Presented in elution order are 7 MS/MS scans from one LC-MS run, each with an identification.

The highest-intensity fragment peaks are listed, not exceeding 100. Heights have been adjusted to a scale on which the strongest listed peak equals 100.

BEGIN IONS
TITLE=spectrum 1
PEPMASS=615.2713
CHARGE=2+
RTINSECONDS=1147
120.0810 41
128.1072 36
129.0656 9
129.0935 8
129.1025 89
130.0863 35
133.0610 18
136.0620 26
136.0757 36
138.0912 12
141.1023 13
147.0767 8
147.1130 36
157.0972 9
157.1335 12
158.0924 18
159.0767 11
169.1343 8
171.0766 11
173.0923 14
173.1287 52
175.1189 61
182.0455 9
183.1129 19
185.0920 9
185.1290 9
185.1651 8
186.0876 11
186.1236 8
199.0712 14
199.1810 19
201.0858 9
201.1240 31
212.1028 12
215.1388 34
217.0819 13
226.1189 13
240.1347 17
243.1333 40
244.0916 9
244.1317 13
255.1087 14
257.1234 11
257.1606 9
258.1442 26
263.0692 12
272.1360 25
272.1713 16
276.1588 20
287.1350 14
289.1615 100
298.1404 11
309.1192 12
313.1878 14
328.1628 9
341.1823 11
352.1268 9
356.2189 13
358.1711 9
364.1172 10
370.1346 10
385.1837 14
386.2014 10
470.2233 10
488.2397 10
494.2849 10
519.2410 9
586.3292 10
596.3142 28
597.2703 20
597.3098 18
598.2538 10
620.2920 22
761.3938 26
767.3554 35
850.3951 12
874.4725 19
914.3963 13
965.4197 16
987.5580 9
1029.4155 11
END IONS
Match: VTDM[Oxidation]FTDQEK
Probability: 0.99
Calculated monoisotopic mass: 1228.5282 Da; Precursor mass error: -0.1 ppm; Backbone bonds with an ion: 7 of 9
Interpreted peaks: 147.1130 -> y1, 276.1588 -> y2, 519.2410 -> y4, 620.2920 -> y5, 767.3554 -> y6, 914.3963 -> y7, 1029.4155 -> y8, 201.1240 -> b2, 129.1025 -> y1-H2O, 130.0863 -> y1-NH3, 258.1442 -> y2-H2O, 386.2014 -> y3-H2O, 850.3951 -> y7-CH4SO, 965.4197 -> y8-CH4SO, 183.1129 -> b2-H2O, 298.1404 -> b3-H2O, 173.1287 -> a2, 364.1172 -> int. TDM[Oxidation], 120.0810 -> immonium F

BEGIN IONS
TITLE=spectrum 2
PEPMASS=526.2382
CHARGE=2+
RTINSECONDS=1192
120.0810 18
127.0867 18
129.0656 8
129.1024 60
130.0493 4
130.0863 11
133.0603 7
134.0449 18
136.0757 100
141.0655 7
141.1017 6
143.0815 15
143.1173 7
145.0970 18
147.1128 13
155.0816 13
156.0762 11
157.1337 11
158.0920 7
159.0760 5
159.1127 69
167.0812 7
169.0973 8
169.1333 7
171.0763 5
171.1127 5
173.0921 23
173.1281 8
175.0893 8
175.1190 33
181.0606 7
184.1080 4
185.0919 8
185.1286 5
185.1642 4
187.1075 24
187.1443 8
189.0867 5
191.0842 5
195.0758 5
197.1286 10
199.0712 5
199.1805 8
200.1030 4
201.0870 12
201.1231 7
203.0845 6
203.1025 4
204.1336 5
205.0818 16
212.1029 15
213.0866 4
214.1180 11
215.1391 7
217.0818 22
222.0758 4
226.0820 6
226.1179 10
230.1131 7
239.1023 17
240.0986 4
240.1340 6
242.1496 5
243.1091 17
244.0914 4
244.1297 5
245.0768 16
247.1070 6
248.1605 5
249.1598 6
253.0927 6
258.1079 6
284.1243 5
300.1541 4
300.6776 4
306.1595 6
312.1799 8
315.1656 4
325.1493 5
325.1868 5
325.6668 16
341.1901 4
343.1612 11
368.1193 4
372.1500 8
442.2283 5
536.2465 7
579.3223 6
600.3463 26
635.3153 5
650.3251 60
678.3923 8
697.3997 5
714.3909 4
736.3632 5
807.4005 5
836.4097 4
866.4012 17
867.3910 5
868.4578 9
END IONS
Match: DEATVTEMR
Probability: 0.90
Calculated monoisotopic mass: 1050.4652 Da; Precursor mass error: -3.2 ppm; Backbone bonds with an ion: 6 of 8
Interpreted peaks: 175.1190 -> y1, 306.1595 -> y2, 536.2465 -> y4, 635.3153 -> y5, 736.3632 -> y6, 807.4005 -> y7, 245.0768 -> b2, 158.0920 -> y1-NH3, 217.0818 -> a2

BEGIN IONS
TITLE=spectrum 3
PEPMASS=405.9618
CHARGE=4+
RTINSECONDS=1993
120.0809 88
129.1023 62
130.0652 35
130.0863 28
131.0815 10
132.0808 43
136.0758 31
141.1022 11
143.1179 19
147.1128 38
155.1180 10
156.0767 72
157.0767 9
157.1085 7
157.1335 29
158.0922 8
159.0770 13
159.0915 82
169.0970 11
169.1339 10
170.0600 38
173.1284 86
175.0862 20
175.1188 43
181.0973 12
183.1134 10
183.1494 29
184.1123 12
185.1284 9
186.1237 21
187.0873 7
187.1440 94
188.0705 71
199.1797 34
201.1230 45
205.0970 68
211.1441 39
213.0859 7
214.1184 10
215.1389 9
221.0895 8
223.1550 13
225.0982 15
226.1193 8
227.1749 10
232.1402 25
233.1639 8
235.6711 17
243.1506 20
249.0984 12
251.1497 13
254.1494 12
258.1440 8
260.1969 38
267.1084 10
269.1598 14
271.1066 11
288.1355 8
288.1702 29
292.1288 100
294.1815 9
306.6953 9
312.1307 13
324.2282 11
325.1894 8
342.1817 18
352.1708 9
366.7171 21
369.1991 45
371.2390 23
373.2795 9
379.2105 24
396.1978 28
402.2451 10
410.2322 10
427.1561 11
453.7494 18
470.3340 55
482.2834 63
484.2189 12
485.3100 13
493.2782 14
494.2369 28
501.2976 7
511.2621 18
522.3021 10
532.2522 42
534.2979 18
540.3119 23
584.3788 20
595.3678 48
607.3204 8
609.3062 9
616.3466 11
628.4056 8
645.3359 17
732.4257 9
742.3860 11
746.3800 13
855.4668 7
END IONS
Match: WTVNVDSSHIIHGR
Probability: 0.99
Calculated monoisotopic mass: 1619.8168 Da; Precursor mass error: +0.8 ppm; Backbone bonds with an ion: 10 of 13
Interpreted peaks: 175.1188 -> y1, 232.1402 -> y2, 369.1991 -> y3, 482.2834 -> y4, 595.3678 -> y5, 732.4257 -> y6, 366.7171 -> y6^2, 410.2322 -> y7^2, 453.7494 -> y8^2, 511.2621 -> y9^2, 288.1355 -> b2, 157.1085 -> y1-H2O, 158.0922 -> y1-NH3, 352.1708 -> y3-NH3, 609.3062 -> y11-NH3^2, 484.2189 -> b4-NH3, 159.0915 -> immonium W

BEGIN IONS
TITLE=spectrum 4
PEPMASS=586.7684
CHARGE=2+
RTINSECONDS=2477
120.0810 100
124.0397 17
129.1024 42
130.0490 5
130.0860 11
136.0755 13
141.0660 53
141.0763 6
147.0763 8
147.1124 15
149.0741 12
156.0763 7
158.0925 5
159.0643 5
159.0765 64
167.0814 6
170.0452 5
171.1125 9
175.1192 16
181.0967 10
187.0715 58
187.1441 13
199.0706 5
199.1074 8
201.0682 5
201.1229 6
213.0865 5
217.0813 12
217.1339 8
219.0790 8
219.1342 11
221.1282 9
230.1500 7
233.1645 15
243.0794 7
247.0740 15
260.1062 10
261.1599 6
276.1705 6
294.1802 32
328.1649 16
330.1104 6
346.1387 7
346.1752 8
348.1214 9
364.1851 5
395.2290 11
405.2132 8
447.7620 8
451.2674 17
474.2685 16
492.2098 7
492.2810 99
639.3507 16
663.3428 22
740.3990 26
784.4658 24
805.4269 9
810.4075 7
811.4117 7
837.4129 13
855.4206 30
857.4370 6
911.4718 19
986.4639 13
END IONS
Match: GEMDTFPTFK
Probability: 0.99
Calculated monoisotopic mass: 1171.5220 Da; Precursor mass error: +0.2 ppm; Backbone bonds with an ion: 8 of 9
Interpreted peaks: 147.1124 -> y1, 294.1802 -> y2, 395.2290 -> y3, 492.2810 -> y4, 639.3507 -> y5, 740.3990 -> y6, 855.4206 -> y7, 986.4639 -> y8, 187.0715 -> b2, 129.1024 -> y1-H2O, 130.0860 -> y1-NH3, 276.1705 -> y2-H2O, 474.2685 -> y4-H2O, 837.4129 -> y7-H2O, 159.0765 -> a2, 171.1125 -> int. PT-CO, 181.0967 -> int. PT-H2O, 199.0706 -> int. DT-H2O, 199.1074 -> int. PT, 217.0813 -> int. DT, 219.0790 -> int. MD-CO, 247.0740 -> int. MD, 328.1649 -> int. TFP-H2O, 330.1104 -> int. MDT-H2O, 346.1752 -> int. TFP, 348.1214 -> int. MDT, 120.0810 -> immonium F

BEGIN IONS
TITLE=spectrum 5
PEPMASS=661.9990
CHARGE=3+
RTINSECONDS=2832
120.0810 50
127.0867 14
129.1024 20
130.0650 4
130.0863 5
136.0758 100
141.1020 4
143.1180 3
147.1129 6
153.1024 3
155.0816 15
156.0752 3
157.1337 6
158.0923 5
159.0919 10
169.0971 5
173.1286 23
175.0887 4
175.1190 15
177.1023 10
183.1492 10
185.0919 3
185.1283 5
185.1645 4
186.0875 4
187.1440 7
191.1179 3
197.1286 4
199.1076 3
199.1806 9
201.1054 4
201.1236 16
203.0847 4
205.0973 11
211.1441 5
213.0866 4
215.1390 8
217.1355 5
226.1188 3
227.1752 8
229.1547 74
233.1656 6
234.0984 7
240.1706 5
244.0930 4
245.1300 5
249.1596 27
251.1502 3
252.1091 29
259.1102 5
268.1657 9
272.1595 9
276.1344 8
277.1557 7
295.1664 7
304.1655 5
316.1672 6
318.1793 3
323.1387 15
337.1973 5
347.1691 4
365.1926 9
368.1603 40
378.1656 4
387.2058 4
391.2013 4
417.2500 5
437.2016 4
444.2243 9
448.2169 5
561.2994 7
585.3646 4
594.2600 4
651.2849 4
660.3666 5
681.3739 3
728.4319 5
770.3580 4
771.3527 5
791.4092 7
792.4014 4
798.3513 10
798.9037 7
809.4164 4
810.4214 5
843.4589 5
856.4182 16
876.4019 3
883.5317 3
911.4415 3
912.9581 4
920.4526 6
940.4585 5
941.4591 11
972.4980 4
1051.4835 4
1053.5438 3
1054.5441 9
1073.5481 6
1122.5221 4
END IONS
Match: GGHINDGFLTEDERLTPL
Probability: 0.99
Calculated monoisotopic mass: 1982.9698 Da; Precursor mass error: +2.7 ppm; Backbone bonds with an ion: 11 of 17
Interpreted peaks: 229.1547 -> y2, 728.4319 -> y6, 843.4589 -> y7, 972.4980 -> y8, 1073.5481 -> y9, 252.1091 -> b3, 365.1926 -> b4, 594.2600 -> b6, 651.2849 -> b7, 798.3513 -> b8, 911.4415 -> b9, 771.3527 -> b14^2, 211.1441 -> y2-H2O, 234.0984 -> b3-H2O, 337.1973 -> a4, 770.3580 -> a8, 318.1793 -> int. GFL, 120.0810 -> immonium F
Apparently also in the isolation window: GPILMELQTYR (2+, m/z 660.85): 155.0816 -> b2, 175.1190 -> y1, 268.1657 -> b3, 809.4164 -> y6, 940.4585 -> y7, 1053.5438 -> y8

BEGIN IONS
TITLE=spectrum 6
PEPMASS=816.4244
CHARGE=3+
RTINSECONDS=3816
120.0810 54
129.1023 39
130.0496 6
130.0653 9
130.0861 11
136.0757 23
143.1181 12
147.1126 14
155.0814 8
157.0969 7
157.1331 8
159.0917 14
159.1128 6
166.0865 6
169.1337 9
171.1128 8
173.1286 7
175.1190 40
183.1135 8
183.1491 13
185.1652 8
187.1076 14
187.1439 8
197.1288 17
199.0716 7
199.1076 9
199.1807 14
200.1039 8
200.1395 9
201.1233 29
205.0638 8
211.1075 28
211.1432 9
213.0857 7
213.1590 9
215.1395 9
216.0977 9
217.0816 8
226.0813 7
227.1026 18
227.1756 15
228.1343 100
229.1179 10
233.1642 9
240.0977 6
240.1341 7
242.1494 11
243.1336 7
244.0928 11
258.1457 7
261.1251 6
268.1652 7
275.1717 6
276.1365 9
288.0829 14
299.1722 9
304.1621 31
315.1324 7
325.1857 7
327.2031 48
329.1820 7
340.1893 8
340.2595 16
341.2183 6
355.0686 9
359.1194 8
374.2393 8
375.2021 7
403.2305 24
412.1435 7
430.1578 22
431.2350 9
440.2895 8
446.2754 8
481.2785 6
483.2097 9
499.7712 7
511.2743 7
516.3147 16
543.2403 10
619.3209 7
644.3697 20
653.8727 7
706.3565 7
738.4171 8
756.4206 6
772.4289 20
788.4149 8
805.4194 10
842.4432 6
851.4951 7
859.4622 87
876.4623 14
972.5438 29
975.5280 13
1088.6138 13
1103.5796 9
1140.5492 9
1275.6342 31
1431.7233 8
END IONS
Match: VQVLTAGSLM[Oxidation]GVGDMISQQLVER
Probability: 0.99
Calculated monoisotopic mass: 2446.2560 Da; Precursor mass error: -1.9 ppm; Backbone bonds with an ion: 15 of 22
Interpreted peaks: 175.1190 -> y1, 304.1621 -> y2, 403.2305 -> y3, 516.3147 -> y4, 644.3697 -> y5, 772.4289 -> y6, 859.4622 -> y7, 972.5438 -> y8, 1103.5796 -> y9, 1275.6342 -> y11, 1431.7233 -> y13, 228.1343 -> b2, 327.2031 -> b3, 440.2895 -> b4, 756.4206 -> b8, 842.4432 -> y7-NH3, 211.1075 -> b2-NH3, 738.4171 -> b8-H2O, 851.4951 -> b9-H2O, 200.1395 -> a2, 216.0977 -> int. AGS, 240.1341 -> int. GSL-H2O, 258.1457 -> int. GSL, 329.1820 -> int. ISQ, 341.2183 -> int. QVL
Apparently also in the isolation window: DDGAAILVAVSNMVQK (2+, m/z 815.93): 147.1126 -> y1, 275.1717 -> y2, 288.0829 -> b3, 359.1194 -> b4, 374.2393 -> y3, 430.1578 -> b5, 543.2403 -> b6, 619.3209 -> y5, 706.3565 -> y6, 805.4194 -> y7, 876.4623 -> y8, 975.5280 -> y9, 1088.6138 -> y10

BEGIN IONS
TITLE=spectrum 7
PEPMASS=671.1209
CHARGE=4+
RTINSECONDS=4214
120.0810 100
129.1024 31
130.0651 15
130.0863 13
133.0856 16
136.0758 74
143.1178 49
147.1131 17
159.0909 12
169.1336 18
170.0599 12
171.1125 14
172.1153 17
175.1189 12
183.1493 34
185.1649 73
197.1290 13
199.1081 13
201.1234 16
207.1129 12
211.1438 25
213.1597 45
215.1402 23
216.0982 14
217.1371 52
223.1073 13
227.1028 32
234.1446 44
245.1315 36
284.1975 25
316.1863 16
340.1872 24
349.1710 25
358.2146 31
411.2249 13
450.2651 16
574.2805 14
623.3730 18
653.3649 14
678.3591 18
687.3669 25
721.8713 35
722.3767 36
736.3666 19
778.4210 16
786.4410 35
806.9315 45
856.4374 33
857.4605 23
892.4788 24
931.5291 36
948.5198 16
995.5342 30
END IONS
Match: IVAPELYIAVGISGAIQHLAGMKDSK
Probability: 0.90
Calculated monoisotopic mass: 2680.4622 Da; Precursor mass error: -2.9 ppm; Backbone bonds with an ion: 12 of 25
Interpreted peaks: 147.1131 -> y1, 234.1446 -> y2, 349.1710 -> y3, 736.3666 -> y7, 678.3591 -> y13^2, 721.8713 -> y14^2, 778.4210 -> y15^2, 806.9315 -> y16^2, 948.5198 -> y19^2, 213.1597 -> b2, 284.1975 -> b3, 623.3730 -> b6, 786.4410 -> b7, 129.1024 -> y1-H2O, 130.0863 -> y1-NH3, 185.1649 -> a2, 216.0982 -> int. SGA, 340.1872 -> int. PEL, 411.2249 -> int. APEL, 687.3669 -> int. PELYIA, 136.0758 -> immonium Y, 722.3767 -> y14^2 M+1

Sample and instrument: Sampled organism(s): Mus musculus. The proteins underwent trypsin digestion. Fragmentation was carried out by HCD, with Q Exactive HF as the instrument.